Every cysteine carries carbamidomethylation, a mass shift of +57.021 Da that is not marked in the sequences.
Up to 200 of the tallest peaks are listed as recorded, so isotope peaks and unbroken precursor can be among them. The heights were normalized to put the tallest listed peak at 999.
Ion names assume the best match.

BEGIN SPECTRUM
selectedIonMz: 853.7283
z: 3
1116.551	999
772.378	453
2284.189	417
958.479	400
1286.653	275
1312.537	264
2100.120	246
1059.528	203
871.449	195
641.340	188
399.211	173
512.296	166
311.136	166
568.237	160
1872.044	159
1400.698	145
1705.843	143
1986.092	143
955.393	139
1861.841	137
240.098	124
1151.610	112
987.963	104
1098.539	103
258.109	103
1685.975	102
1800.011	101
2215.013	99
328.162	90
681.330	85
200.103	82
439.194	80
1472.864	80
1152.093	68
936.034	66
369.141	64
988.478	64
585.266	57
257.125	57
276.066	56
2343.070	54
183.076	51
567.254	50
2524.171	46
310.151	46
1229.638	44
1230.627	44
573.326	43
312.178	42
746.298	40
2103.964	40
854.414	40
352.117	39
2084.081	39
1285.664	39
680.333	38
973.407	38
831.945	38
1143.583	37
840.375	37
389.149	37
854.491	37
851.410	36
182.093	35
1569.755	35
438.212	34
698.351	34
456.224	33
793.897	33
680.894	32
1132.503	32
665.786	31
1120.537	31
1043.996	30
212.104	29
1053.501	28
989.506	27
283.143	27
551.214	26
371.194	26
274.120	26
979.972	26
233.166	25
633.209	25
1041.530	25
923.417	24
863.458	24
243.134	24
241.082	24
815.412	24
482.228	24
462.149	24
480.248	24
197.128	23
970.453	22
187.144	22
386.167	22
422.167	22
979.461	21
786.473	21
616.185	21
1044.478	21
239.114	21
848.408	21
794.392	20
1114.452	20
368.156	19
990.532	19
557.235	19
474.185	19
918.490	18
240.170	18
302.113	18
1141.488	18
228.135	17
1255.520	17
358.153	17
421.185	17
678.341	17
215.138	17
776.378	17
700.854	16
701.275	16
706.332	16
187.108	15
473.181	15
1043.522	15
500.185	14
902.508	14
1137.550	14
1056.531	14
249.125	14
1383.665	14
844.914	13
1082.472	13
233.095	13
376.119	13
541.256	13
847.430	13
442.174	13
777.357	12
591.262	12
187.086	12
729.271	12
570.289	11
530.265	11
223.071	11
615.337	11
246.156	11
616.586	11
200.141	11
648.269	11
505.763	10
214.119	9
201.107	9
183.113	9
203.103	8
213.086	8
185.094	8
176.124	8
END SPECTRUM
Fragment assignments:
312.178: y2 +HR
399.211: y3 +S
512.296: y4 +I
641.340: y5 +E
772.378: y6 +M
871.449: y7 +V
958.479: y8 +S
1059.528: y9 +T
530.265: y9++
1116.551: y10 +G
1229.638: y11 +L
1286.653: y12 +G
1400.698: y13 +N
700.854: y13++
793.897: y14++ +W
851.410: y15++ +D
1861.841: y16 +C
987.963: y17++ +L
2103.964: y18 +E
200.103: b2 +QA
328.162: b3 +Q
456.224: b4 +Q
585.266: b5 +E
698.351: b6 +L
973.407: b8 +CD
1041.530: y9-H2O
1098.539: y10-H2O
1383.665: y13-NH3
1569.755: y14-NH3
979.461: y17-NH3++
2215.013: y19-NH3
2343.070: y20-NH3
182.093: b2-H2O
183.076: b2-NH3
310.151: b3-H2O
311.136: b3-NH3
438.212: b4-H2O
439.194: b4-NH3
567.254: b5-H2O
568.237: b5-NH3
680.333: b6-H2O
681.330: b6-NH3
840.375: b7-H2O
955.393: b8-H2O
1141.488: b9-H2O
1255.520: b10-H2O
1312.537: b11-H2O
187.108: internal-SV
215.138: internal-EL-CO
228.135: internal-GLG
240.098: internal-QE-H2O
243.134: internal-EL
257.125: internal-QQ
258.109: internal-QE
274.120: internal-DW-CO
276.066: internal-CD
302.113: internal-DW
358.153: internal-WNG
368.156: internal-QQE-H2O
371.194: internal-QEL
386.167: internal-QQE
389.149: internal-LCD
462.149: internal-CDW
473.181: internal-DWNG
201.107: b2 M+1
794.392: y14++ M+1
Top hit: QAQQELCDWNGLGTSVMEISHR
How sure: 0.99
PTMs: only the fixed ones
Calculated monoisotopic mass: 2558.1642 Da
Bond coverage: 19 of 21
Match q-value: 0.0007
Neutral mass: 2558.163 Da
Order not shown by the fragments: Q1-A2, H21-R22

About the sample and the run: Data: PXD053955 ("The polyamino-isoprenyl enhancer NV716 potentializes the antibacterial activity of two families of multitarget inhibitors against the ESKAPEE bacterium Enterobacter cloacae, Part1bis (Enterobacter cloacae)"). Sample organism: Enterobacter cloacae. Sample details: strain: ATCC 23355; material: cell lysate; extract: streptavidin enrichment of click-labelled proteins. Digestion: trypsin. The experiment used Q Exactive Plus as its mass spectrometer. Fragment m/z values are singly charged equivalents where a charge could be assigned, and as recorded otherwise.